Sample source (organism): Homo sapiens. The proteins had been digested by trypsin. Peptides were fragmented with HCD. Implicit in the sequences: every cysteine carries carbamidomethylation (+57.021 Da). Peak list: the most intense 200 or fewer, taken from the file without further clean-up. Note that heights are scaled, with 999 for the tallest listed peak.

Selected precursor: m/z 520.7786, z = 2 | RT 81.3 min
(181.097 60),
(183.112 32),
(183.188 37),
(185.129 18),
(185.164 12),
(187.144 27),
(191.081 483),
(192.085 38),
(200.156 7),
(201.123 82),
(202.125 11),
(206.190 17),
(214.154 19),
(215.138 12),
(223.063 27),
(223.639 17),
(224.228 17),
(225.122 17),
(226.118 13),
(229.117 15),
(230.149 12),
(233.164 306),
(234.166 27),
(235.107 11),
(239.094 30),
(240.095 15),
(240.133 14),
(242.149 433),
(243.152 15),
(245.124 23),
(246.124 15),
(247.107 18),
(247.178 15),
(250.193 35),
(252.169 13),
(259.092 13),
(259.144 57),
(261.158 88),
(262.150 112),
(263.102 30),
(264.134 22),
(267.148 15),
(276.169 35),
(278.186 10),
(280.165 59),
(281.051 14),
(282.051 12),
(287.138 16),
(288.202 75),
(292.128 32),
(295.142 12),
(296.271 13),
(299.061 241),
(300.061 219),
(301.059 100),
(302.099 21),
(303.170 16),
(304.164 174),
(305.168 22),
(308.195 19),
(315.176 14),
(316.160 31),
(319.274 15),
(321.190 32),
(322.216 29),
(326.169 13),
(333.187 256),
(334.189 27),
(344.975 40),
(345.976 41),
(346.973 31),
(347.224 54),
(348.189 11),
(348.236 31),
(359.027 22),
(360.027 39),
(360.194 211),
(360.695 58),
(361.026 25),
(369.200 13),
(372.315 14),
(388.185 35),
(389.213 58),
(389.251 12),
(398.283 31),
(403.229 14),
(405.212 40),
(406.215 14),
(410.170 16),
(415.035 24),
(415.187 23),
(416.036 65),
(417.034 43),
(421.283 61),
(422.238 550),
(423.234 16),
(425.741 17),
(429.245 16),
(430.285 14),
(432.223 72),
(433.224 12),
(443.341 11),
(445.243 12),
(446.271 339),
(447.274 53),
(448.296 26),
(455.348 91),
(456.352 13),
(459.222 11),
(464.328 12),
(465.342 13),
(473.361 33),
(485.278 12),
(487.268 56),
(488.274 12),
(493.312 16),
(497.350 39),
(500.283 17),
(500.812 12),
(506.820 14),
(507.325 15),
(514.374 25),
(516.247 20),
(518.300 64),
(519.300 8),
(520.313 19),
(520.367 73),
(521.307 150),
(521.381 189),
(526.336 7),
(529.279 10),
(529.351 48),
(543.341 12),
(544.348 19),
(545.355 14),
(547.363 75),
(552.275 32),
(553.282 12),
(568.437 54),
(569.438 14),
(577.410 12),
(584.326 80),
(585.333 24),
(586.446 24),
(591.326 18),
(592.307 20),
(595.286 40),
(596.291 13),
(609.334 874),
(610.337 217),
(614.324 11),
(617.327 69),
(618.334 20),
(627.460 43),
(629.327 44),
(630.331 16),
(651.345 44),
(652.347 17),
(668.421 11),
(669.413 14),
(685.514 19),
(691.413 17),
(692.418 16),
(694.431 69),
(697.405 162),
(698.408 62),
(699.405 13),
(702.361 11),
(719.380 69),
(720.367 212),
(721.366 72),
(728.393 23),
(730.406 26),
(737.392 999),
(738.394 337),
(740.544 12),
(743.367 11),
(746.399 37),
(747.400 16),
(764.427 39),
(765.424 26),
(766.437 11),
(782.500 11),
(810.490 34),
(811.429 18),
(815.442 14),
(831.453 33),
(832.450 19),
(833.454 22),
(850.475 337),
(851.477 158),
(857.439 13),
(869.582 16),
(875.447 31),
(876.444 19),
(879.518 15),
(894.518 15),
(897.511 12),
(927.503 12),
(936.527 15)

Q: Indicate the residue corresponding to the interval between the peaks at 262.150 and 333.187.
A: Delta = 71.037; match: alanine (A) (residue mass 71.037).

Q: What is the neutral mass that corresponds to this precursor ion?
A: The expression (m/z − 1.00728) × 2 evaluates to 1039.543 Da.

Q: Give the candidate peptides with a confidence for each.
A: (+43.01)-FIQYLASR
Est. probability: 99%

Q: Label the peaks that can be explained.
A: 737.39 (y6), 609.33 (y5), 191.08 (b1), 242.15 (int. IQ), 446.27 (y4), 738.39 (y6 iso1), 850.48 (y7), 333.19 (y3), 610.34 (y5 iso1), 720.37 (y6-NH3), 360.19 (y6-H2O(2+)), 304.16 (b2), 851.48 (y7 iso1), 262.15 (y2), 721.37 (y6-NH3 iso1), 432.22 (b3), 719.38 (y6-H2O), 360.70 (y6-H2O(2+) iso1), 447.27 (y4 iso1), 595.29 (b4), 405.21 (int. IQY), 192.09 (b1 iso1), 276.17 (a2), 292.13 (int. QY), 316.16 (y3-NH3), 334.19 (y3 iso1), 245.12 (y2-NH3), 305.17 (b2 iso1), 833.45 (y7-NH3), 264.13 (int. QY-CO), 592.31 (y5-NH3), 214.15 (int. IQ-CO), 185.13 (int. LA), 591.33 (y5-H2O), 223.64 (y4(2+)), 425.74 (y7(2+)), 429.25 (y4-NH3), 243.15 (int. IQ iso1), 315.18 (y3-H2O), 406.22 (int. IQY iso1), 369.20 (y6(2+)), 596.29 (b4 iso1), 433.22 (b3 iso1), 348.19 (int. YLA)